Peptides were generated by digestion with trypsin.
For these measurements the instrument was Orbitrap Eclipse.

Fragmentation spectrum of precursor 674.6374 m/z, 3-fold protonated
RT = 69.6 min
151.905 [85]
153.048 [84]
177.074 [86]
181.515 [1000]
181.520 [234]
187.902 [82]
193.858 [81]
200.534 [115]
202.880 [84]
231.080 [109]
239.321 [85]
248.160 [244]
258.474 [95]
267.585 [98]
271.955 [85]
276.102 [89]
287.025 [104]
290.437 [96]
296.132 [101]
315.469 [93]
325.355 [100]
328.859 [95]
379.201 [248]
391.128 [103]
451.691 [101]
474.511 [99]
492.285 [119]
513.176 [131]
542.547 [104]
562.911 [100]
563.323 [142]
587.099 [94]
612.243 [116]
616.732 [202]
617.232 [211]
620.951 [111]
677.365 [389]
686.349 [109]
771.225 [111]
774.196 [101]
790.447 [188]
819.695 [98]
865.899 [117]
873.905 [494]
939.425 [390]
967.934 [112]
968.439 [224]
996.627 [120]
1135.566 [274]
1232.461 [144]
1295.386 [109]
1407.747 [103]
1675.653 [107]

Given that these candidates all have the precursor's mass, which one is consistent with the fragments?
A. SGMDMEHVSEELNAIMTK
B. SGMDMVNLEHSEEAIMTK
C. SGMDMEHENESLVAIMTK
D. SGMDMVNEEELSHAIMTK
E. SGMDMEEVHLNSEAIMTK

Option A.

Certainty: 0.99
Fragment assignments: y2 at 248.160, b3 at 276.102, y3 at 379.201, b4 at 391.128, y4 at 492.285, DMEH internal at 513.176, y5 at 563.323, b11(2+) at 616.732, b11(2+) 13C at 617.232, y6 at 677.365, y12(2+) at 686.349, y7 at 790.447, y15(2+) at 873.905, y16(2+) at 939.425, y17(2+) at 967.934, y17(2+) 13C at 968.439, y10 at 1135.566, b11 at 1232.461